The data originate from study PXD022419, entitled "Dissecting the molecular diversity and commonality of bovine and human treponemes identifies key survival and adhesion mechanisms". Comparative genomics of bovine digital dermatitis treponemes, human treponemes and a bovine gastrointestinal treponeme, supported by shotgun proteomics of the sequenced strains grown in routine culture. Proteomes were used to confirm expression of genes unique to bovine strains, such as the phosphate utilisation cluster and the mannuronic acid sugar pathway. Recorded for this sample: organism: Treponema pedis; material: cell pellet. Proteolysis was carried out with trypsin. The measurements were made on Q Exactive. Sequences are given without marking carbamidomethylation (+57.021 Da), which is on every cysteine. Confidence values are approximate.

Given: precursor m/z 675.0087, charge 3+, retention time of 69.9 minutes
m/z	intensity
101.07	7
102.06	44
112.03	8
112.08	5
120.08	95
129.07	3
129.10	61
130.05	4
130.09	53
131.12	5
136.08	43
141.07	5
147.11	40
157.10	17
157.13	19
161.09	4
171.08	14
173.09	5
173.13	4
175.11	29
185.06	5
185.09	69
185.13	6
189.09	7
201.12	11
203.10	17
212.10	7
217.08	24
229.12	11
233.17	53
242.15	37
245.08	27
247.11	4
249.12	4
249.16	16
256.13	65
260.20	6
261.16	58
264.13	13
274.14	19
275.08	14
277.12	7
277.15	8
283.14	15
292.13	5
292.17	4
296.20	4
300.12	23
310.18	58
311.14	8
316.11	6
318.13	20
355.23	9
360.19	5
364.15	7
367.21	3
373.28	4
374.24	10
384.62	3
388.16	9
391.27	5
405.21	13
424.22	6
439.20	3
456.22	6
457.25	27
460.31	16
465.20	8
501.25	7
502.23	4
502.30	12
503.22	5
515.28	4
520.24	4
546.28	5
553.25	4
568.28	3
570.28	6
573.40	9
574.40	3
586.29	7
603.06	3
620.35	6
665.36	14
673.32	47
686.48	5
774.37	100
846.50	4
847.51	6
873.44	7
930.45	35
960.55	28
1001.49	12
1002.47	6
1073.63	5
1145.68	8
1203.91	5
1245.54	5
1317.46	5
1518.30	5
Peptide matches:
  FLLQYIDEAGVTSEFYK | very strong
Chemical formula: C96H139N19O29 | Precursor mass error: +2.8 ppm | Share of listed intensity explained: 70% | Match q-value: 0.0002 | Protein match: Arginine deiminase (arcA, S6A2A1) | Residues: 86-102 | Order not shown by the fragments: F1-L2, I6-E8
Interpreted peaks: 147.11 (y1), 310.18 (y2), 457.25 (y3), 586.29 (y4), 673.32 (y5), 774.37 (y6), 873.44 (y7), 930.45 (y8), 1001.49 (y9), 501.25 (y9++), 261.16 (b2), 374.24 (b3), 502.30 (b4), 665.36 (b5), 129.10 (y1-H2O), 130.09 (y1-NH3), 292.17 (y2-H2O), 568.28 (y4-H2O), 233.17 (a2), 129.07 (int AG), 157.10 (int GV), 161.09 (int TS-CO), 171.08 (int TS-H2O), 173.13 (int VT-CO), 189.09 (int TS), 201.12 (int VT), 217.08 (int SE), 229.12 (int ID), 242.15 (int LQ), 245.08 (int DE), 249.12 (int EF-CO), 249.16 (int YI-CO), 264.13 (int QY-CO), 277.12 (int EF), 277.15 (int YI), 283.14 (int FY-CO), 292.13 (int QY), 300.12 (int TSE-H2O), 311.14 (int FY), 316.11 (int DEA), 318.13 (int TSE), 355.23 (int LLQ), 364.15 (int SEF), 405.21 (int LQY), 465.20 (int TSEF), 520.24 (int QYID), 101.07 (imm. Q), 102.06 (imm. E), 120.08 (imm. F), 136.08 (imm. Y)